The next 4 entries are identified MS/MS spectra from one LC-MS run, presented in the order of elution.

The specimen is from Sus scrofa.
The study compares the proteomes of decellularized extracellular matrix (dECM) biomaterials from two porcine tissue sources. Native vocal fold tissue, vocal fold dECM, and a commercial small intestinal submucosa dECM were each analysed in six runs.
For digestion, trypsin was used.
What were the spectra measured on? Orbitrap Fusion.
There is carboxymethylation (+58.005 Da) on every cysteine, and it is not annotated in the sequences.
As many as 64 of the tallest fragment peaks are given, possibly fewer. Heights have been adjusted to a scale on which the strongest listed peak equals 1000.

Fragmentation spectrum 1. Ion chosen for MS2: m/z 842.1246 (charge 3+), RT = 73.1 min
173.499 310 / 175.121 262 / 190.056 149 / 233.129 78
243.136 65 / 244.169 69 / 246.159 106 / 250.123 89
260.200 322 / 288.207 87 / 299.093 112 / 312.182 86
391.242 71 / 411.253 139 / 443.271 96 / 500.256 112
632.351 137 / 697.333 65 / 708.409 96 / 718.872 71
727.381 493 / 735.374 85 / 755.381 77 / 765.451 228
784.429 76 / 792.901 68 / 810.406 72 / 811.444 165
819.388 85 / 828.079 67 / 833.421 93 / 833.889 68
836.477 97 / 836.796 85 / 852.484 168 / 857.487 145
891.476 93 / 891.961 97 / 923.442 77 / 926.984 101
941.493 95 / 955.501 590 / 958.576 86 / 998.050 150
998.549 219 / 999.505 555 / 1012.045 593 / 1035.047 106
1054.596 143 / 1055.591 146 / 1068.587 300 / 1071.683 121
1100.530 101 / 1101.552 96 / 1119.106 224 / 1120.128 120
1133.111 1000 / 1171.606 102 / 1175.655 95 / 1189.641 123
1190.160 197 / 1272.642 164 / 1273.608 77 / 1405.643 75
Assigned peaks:
y2	260.20
y10	958.58
y16++	857.49
b7	811.44
b12++	727.38
b16++	891.48
b17++	926.98
b18++	955.50
b19++	1012.05
b20++	1068.59
b21++	1133.11
b22++	1189.64
b12-NH3++	718.87
Peptide call: IVSRPEELREEDIGTGAGLLEIK 90%
Chemical formula: C109H186N30O38
Precursor mass error: -1.0 ppm

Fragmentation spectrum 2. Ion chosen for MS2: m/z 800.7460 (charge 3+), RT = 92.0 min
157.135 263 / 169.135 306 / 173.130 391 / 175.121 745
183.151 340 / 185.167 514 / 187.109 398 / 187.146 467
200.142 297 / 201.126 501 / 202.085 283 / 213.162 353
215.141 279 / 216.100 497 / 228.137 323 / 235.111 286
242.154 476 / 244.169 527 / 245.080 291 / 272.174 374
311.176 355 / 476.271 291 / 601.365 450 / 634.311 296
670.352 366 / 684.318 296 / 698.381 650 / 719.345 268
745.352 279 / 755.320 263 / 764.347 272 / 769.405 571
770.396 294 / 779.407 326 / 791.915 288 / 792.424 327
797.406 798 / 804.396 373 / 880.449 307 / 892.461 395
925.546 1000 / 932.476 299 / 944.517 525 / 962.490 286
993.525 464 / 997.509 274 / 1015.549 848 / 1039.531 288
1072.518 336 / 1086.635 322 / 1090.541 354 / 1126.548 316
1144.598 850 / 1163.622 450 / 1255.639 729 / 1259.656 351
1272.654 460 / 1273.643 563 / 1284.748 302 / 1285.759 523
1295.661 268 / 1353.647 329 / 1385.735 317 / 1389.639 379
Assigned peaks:
y2	244.17
y6	698.38
y7	769.41
y8	932.48
y10	1090.54
b2	228.14
b6	684.32
b7	797.41
b9	993.53
b11	1163.62
y10-H2O	1072.52
b7-H2O	779.41
a2	200.14
Peptide call: LNDGHFIPVLGFGTYAPEEVPK 90%
Chemical formula: C113H166N26O32
Precursor mass error: +0.0 ppm

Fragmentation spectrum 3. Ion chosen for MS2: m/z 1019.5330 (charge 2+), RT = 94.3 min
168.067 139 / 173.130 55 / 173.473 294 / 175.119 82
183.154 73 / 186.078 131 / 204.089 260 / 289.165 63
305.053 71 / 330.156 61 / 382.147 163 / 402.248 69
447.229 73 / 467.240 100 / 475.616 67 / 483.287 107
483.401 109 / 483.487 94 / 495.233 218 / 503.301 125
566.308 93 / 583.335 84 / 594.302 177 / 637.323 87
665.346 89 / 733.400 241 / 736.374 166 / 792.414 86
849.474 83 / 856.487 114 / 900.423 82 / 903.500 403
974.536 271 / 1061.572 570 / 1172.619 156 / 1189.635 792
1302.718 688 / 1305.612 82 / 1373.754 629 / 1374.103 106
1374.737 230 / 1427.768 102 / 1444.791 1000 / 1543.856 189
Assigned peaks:
y1	175.12
y2	289.17
y3	402.25
y4	503.30
y6	733.40
y8	903.50
y9	974.54
y10	1061.57
y11	1189.64
y12	1302.72
y13	1373.75
y14	1444.79
y15	1543.86
b3	382.15
b4	495.23
b5	594.30
b6	665.35
b7	736.37
y14-NH3	1427.77
a4	467.24
a5	566.31
Peptide call: FSM(ox)LVAAIQSAGLTETLNR 99%
Chemical formula: C88H148N24O29S
Precursor mass error: -2.5 ppm

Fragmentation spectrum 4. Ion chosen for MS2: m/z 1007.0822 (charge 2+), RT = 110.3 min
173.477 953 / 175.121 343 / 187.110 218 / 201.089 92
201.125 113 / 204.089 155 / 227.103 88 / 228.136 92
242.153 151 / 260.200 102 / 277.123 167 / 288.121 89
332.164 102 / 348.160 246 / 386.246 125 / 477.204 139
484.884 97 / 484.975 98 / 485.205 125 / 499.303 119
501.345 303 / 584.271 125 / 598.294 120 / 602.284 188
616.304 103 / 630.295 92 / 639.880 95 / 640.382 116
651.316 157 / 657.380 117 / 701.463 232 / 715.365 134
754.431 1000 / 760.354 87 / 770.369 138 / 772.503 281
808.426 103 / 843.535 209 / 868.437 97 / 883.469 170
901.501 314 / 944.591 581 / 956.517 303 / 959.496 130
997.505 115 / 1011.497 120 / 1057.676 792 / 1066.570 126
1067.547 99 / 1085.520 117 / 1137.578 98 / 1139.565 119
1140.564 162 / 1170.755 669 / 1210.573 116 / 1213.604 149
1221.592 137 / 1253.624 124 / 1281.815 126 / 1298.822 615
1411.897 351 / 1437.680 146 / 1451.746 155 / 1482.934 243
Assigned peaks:
y2	260.20
y4	501.35
y6	701.46
y7	772.50
y8	843.54
y9	944.59
y10	1057.68
y11	1170.76
y12	1298.82
y13	1411.90
y14	1482.93
b2	187.11
b6	602.28
b7	715.37
b9	956.52
b6-H2O	584.27
int(SEA)	288.12
Peptide call: VSQSEALQILTAASILQIK 99%
Chemical formula: C89H157N23O29
Precursor mass error: -0.9 ppm
Taxon: Sus scrofa